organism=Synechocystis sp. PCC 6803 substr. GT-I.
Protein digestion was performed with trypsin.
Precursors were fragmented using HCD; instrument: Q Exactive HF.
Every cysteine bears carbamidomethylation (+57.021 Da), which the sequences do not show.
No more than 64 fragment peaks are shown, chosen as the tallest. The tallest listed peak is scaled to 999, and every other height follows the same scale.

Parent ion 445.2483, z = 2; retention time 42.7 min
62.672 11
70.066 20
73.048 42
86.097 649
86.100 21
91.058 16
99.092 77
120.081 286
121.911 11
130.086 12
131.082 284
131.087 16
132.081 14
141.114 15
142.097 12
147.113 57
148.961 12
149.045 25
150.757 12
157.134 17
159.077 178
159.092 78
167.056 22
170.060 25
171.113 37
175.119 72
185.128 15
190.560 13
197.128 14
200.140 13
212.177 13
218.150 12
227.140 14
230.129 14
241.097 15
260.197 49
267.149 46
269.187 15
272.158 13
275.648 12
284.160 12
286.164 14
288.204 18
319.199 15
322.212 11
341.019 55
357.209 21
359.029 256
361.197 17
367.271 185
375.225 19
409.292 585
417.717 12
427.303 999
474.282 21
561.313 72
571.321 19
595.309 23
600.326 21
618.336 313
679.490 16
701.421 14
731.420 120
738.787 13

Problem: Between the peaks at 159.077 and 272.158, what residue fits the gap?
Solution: Observed difference: 113.081. Matching residue: leucine or isoleucine (L/I). Residue mass: 113.084.

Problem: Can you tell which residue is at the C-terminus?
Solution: Residue: arginine (R).

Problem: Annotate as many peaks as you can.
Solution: {"86.097": "imm(L/I)", "131.082": "a2", "159.077": "b2", "159.092": "imm(W)", "175.119": "y1", "272.158": "b3", "357.209": "y6-H2O++", "361.197": "y2", "474.282": "y3", "561.313": "y4", "600.326": "y5-H2O", "618.336": "y5", "731.420": "y6"}

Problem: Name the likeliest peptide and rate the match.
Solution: SALGSLWR, probability 0.99

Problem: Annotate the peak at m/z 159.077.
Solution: The peak at m/z 159.077 is b2: the first 2 residues (SA), charge 1+.